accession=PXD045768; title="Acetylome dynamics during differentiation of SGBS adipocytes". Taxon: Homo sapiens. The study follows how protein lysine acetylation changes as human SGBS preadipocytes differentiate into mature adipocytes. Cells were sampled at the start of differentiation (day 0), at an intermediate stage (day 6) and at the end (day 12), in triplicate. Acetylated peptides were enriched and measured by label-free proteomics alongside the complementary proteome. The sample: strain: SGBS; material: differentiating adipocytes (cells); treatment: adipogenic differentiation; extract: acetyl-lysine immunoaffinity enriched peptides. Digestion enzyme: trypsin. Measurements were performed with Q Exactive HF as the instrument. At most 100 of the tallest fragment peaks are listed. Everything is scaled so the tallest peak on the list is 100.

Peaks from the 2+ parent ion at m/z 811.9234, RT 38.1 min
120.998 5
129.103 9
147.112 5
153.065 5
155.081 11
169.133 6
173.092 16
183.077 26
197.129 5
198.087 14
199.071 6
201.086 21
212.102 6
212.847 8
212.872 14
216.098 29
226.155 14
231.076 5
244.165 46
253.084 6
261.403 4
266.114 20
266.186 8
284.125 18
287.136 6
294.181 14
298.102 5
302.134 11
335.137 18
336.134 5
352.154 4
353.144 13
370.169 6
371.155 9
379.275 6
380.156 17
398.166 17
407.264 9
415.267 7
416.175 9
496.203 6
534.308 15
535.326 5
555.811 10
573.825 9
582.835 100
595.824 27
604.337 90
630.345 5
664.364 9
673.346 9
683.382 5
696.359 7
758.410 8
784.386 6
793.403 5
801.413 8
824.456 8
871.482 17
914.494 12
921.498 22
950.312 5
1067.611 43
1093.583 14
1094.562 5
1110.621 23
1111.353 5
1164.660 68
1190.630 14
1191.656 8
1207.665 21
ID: EATNPPVIQEEK[Carbamyl]PK
Match confidence: very likely, 90%
Molecular formula: C70H115N19O25
Monoisotopic mass: 1621.8312 Da
Error: +0.7 ppm
Bond coverage: 10 of 13
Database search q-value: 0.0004
Protein match: Protein disulfide-isomerase A3 (PDIA3, P30101)
Taxon: Homo sapiens
Residues the ladder does not order: E1-A2, P6-V7
Labelled peaks:
604.337 → y10 2+
244.165 → y2
595.824 → y10-NH3 2+
183.077 → b2-H2O
1110.621 → y9
201.086 → b2
1207.665 → y10
284.125 → b3-H2O
398.166 → b4-H2O
173.092 → a2
1190.630 → y10-NH3
1093.583 → y9-NH3
294.181 → PPV internal
226.155 → y2-H2O
914.494 → y7
302.134 → b3
555.811 → y9 2+
407.264 → PPVI internal
129.103 → y1-H2O
416.175 → b4
673.346 → y5
664.364 → PPVIQE internal
801.413 → y6
415.267 → y3
696.359 → PVIQEE internal
287.136 → ATN internal
496.203 → b5-NH3
784.386 → y6-NH3
147.112 → y1
535.326 → PPVIQ internal